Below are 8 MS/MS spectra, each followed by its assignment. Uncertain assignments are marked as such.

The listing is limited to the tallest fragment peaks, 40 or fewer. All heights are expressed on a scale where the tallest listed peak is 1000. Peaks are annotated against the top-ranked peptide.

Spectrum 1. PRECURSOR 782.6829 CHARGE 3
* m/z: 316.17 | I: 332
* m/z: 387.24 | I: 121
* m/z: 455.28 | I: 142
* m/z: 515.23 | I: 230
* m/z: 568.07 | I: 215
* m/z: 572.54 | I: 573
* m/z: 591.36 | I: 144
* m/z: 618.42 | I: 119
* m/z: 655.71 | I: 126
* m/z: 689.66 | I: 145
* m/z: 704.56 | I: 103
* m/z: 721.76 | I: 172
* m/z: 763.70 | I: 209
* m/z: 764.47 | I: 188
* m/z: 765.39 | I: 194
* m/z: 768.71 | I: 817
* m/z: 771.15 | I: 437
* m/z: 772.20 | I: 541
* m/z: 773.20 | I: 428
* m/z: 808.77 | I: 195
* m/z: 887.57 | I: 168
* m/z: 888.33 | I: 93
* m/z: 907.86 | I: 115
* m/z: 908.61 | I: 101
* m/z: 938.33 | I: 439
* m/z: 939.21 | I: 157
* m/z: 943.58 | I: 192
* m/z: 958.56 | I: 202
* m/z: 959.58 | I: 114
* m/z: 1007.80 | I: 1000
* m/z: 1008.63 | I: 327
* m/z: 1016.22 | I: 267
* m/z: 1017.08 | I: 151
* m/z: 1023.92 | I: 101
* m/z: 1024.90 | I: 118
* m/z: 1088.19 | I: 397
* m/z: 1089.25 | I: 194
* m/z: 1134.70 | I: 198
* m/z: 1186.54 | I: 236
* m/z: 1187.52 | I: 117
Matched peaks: none
Putative peptide: none found
Observed mass: 2345.027 Da

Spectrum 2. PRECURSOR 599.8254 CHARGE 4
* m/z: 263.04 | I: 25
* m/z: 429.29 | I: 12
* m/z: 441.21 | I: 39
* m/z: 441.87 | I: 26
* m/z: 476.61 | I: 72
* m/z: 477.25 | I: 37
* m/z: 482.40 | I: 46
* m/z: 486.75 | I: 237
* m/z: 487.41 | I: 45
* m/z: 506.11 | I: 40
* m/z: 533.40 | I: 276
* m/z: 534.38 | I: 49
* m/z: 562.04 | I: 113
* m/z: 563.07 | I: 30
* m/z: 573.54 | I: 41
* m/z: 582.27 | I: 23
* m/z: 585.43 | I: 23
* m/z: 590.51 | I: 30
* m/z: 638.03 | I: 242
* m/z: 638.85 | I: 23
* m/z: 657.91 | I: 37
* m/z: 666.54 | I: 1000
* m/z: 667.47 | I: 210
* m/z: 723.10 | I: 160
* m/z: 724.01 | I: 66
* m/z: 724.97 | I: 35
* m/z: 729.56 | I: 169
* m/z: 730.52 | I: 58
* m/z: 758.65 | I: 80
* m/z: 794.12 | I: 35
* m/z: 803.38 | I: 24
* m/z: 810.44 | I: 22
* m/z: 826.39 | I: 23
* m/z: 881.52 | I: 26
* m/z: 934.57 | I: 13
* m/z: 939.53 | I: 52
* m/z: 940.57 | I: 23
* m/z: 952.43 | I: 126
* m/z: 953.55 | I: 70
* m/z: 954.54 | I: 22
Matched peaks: [(638.03, "y12²⁺"), (666.54, "y13²⁺"), (723.10, "y14²⁺"), (758.65, "y15²⁺"), (794.12, "y16²⁺"), (263.04, "b2"), (810.44, "b7"), (881.52, "b8"), (952.43, "b9"), (533.40, "b10²⁺"), (562.04, "b11²⁺"), (590.51, "b12²⁺"), (826.39, "b17²⁺"), (934.57, "b9-H2O"), (953.55, "b9 iso1")]
Putative peptide: YVASYLLAALGGNSSPSAK[Carbamyl]DIKK
ID confidence: 20%
Other candidates: YVASYLLAALGGNSSPSAKDIK[Carbamyl]K (prob. 15%)
Positional isomers that this scan does not fully resolve.
Observed mass: 2395.272 Da

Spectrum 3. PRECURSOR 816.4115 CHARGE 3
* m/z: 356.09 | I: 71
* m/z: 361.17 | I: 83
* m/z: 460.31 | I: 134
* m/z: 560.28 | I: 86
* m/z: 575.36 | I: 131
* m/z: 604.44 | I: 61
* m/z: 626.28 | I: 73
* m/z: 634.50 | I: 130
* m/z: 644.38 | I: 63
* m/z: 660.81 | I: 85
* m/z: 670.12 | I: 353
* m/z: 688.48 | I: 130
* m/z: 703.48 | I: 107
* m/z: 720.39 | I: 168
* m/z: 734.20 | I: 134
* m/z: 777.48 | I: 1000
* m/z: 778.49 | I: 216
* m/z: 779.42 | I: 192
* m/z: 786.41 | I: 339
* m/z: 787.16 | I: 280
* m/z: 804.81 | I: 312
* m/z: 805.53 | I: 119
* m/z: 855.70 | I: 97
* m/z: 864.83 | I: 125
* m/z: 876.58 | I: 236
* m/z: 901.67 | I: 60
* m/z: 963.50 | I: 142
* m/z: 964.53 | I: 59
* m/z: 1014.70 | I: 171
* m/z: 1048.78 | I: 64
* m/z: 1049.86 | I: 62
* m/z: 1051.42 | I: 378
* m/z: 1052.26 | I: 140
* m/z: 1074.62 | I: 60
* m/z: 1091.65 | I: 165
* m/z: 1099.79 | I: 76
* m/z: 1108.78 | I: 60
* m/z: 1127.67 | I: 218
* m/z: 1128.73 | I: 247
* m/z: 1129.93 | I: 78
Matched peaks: [(560.28, "y5"), (720.39, "y6"), (777.48, "y7"), (876.58, "y8"), (963.50, "y9"), (1091.65, "y10"), (660.81, "y13²⁺"), (644.38, "b6"), (901.67, "b8"), (1014.70, "b9"), (1127.67, "b10"), (786.41, "b15²⁺"), (864.83, "b17²⁺"), (1051.42, "b20²⁺"), (1108.78, "b21²⁺"), (703.48, "y6-NH3"), (1074.62, "y10-NH3"), (634.50, "b12-H2O²⁺"), (670.12, "b13-H2O²⁺"), (734.20, "b14-H2O²⁺"), (855.70, "b17-H2O²⁺"), (778.49, "y7 iso1"), (964.53, "y9 iso1")]
Putative peptide: [Carbamyl]-ELSGTIKEILGTAQSVGC[Carbamidomethyl]NVDGR
ID confidence: 65%
Other candidates: ELSGTIK[Carbamyl]EILGTAQSVGC[Carbamidomethyl]NVDGR (prob. 10%)
Positional isomers that this scan does not fully resolve.
Observed mass: 2446.213 Da

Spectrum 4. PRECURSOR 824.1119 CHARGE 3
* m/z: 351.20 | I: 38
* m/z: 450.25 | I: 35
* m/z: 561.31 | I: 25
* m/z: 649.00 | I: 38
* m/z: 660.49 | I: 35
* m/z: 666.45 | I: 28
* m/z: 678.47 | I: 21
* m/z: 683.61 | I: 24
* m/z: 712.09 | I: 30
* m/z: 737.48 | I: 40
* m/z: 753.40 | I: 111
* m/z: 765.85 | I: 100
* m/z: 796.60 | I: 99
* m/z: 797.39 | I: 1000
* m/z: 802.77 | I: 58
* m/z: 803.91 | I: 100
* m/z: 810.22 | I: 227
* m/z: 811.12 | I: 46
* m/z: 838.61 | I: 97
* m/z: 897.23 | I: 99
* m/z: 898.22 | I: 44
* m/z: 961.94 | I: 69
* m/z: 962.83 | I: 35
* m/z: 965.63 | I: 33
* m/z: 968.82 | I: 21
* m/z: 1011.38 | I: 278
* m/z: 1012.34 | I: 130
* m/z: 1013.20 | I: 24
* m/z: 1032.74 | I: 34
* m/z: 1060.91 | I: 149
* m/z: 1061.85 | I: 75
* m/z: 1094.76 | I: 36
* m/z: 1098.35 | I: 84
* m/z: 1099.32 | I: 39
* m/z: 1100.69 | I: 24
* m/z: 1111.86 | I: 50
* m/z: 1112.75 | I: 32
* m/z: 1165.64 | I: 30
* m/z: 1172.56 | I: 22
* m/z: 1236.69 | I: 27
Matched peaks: [(838.61, "y8"), (897.23, "y16²⁺"), (1011.38, "y18²⁺"), (1060.91, "y19²⁺"), (351.20, "b3"), (450.25, "b4"), (678.47, "b6"), (683.61, "b11²⁺"), (712.09, "b12²⁺"), (660.49, "b6-H2O"), (753.40, "y20³⁺ or y14-H2O²⁺")]
Putative peptide: [Carbamyl]-GLHVVEIREEC[Carbamidomethyl]GPLPIVVASPR
ID confidence: 35%
Other candidates: -
Observed mass: 2469.314 Da

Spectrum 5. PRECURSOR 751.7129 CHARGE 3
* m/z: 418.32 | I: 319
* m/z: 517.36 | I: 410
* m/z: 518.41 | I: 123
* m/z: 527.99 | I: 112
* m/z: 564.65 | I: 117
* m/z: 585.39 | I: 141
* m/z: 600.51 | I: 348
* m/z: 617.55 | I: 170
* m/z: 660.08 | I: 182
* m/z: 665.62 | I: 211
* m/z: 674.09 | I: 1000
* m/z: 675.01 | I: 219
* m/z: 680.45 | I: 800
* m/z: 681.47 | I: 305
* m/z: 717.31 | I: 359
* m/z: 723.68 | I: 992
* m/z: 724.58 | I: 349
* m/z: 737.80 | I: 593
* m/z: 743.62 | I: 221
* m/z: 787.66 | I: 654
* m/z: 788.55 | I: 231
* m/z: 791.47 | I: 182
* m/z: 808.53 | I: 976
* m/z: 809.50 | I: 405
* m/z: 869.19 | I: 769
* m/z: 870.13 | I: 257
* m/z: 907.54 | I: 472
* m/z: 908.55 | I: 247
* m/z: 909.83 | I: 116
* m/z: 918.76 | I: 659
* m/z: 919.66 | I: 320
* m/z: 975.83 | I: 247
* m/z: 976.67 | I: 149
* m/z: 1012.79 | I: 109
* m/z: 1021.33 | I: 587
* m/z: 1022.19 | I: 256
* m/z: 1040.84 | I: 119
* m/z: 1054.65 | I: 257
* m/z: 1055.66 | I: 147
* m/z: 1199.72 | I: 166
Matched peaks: [(418.32, "y3"), (680.45, "y5"), (808.53, "y6"), (907.54, "y7"), (1054.65, "y8"), (527.99, "y8²⁺"), (665.62, "y11²⁺"), (1021.33, "y17²⁺"), (1199.72, "b11"), (600.51, "b11²⁺"), (674.09, "b12²⁺"), (723.68, "b13²⁺"), (787.66, "b14²⁺"), (918.76, "b16²⁺"), (975.83, "b17²⁺"), (791.47, "y6-NH3"), (517.36, "y4 or b5"), (869.19, "y14²⁺ or b15²⁺"), (681.47, "y5 iso1"), (809.50, "y6 iso1"), (908.55, "y7 iso1"), (1055.66, "y8 iso1")]
Putative peptide: IVGC[Carbamidomethyl]SVHK[Carbamyl]GFAFVQYVNER
ID confidence: 70%
Other candidates: [Carbamyl]-IVGC[Carbamidomethyl]SVHKGFAFVQYVNER (prob. 15%)
Positional isomers that this scan does not fully resolve.
Observed mass: 2252.117 Da

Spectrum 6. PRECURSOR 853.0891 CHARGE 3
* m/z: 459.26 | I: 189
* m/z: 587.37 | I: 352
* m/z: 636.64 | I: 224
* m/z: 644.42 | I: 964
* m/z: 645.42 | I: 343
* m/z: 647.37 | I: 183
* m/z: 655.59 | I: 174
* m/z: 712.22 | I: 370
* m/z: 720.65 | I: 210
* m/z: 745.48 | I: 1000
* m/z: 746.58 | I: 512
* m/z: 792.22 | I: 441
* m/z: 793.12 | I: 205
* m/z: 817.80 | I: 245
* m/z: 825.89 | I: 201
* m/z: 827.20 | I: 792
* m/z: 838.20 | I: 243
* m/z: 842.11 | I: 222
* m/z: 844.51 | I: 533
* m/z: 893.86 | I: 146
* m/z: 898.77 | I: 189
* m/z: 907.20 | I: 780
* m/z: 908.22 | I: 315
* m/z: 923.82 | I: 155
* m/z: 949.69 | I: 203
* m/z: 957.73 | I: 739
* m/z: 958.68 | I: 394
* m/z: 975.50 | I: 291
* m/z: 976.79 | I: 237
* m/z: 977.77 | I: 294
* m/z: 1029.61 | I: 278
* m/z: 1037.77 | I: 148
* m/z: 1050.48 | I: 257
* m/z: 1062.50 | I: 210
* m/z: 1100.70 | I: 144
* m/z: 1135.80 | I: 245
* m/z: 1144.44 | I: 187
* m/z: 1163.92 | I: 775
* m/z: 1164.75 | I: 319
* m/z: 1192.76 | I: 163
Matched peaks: [(459.26, "y4"), (587.37, "y6"), (644.42, "y7"), (745.48, "y8"), (844.51, "y9"), (975.50, "y10"), (647.37, "b5"), (655.59, "b11²⁺"), (712.22, "b12²⁺"), (792.22, "b13²⁺"), (907.20, "b15²⁺"), (957.73, "b16²⁺"), (1050.48, "b19²⁺"), (1163.92, "b21²⁺"), (645.42, "y7 iso1"), (746.58, "y8 iso1")]
Putative peptide: [Carbamidomethyl]-ITDFIKFDTGNLC[Carbamidomethyl]MVTGGANLGR
ID confidence: 50%
Other candidates: ITD[Carbamidomethyl]FIKFDTGNLC[Carbamidomethyl]MVTGGANLGR (prob. 10%)
Positional isomers that this scan does not fully resolve.
Observed mass: 2556.245 Da

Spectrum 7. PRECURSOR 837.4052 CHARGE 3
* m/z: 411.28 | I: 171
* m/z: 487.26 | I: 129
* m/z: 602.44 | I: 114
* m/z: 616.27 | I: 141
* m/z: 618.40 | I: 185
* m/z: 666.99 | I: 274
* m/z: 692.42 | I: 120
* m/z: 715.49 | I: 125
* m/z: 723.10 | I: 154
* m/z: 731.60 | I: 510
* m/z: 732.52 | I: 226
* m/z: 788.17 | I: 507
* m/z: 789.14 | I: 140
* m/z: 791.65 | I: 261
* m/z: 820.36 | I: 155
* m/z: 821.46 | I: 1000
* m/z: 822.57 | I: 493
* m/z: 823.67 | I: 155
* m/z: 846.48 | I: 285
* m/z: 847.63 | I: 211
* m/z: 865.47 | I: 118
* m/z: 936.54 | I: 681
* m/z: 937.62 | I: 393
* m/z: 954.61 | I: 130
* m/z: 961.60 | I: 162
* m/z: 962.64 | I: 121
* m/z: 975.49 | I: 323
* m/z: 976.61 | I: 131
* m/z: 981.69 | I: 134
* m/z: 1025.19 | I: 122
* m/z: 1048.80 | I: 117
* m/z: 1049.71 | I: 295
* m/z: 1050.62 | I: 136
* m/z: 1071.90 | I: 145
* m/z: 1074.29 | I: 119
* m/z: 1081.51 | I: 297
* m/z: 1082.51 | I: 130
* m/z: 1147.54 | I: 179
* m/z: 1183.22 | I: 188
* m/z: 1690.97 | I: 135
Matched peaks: [(821.46, "y7"), (411.28, "y7²⁺"), (936.54, "y8"), (1049.71, "y9"), (618.40, "b5"), (846.48, "b7"), (975.49, "b8"), (602.44, "b10²⁺"), (666.99, "b11²⁺"), (731.60, "b12²⁺"), (788.17, "b13²⁺"), (1025.19, "b17²⁺"), (1081.51, "b18²⁺"), (487.26, "b4-H2O"), (715.49, "b6-H2O"), (822.57, "y7 iso1"), (937.62, "y8 iso1"), (976.61, "b8 iso1"), (1050.62, "y9 iso1")]
Putative peptide: [Carbamyl]-AFKDIDIEDLEELDPDFIMAK
ID confidence: 65%
Other candidates: AFK[Carbamyl]DIDIEDLEELDPDFIMAK (prob. 15%)
Positional isomers that this scan does not fully resolve.
Observed mass: 2509.194 Da

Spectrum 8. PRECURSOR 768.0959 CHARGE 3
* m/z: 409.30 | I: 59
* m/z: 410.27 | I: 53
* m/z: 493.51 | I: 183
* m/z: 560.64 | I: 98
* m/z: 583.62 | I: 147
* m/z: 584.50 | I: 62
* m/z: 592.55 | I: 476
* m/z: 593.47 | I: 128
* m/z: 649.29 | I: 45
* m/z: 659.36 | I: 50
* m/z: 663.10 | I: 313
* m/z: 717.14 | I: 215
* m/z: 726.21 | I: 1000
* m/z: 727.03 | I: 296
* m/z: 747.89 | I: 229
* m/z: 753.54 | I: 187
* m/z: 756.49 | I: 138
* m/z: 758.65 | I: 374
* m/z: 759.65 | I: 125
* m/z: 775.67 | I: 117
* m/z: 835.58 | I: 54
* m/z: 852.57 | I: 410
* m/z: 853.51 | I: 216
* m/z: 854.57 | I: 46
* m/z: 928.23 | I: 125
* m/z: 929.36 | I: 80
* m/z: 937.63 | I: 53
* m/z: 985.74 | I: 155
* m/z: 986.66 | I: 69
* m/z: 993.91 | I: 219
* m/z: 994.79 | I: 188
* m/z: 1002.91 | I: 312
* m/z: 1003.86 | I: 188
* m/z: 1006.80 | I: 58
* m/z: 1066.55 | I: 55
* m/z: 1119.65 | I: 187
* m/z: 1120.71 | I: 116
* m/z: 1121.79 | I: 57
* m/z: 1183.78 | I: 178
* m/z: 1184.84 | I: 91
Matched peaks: [(985.74, "y8"), (493.51, "y8²⁺"), (1183.78, "y10"), (592.55, "y10²⁺"), (649.29, "y11²⁺"), (726.21, "y13²⁺"), (1002.91, "y17²⁺"), (753.54, "b6"), (852.57, "b7"), (1006.80, "b9"), (1119.65, "b10"), (560.64, "b10²⁺"), (659.36, "b12²⁺"), (583.62, "y10-H2O²⁺"), (717.14, "y13-H2O²⁺"), (993.91, "y17-H2O²⁺"), (835.58, "b7-NH3"), (775.67, "y6 or y14²⁺"), (853.51, "b7 iso1"), (986.66, "y8 iso1"), (1120.71, "b10 iso1"), (1184.84, "y10 iso1")]
Putative peptide: ANIPWK[Carbamyl]VPGLPTPIENMILR
ID confidence: 30%
Other candidates: [Carbamyl]-ANIPWKVPGLPTPIENMILR (prob. 5%)
Positional isomers that this scan does not fully resolve.
Observed mass: 2301.266 Da

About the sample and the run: Organisms in this study: Homo sapiens and Mus musculus. The digestion used trypsin. The fragment scans are low resolution (about ±0.5 m/z).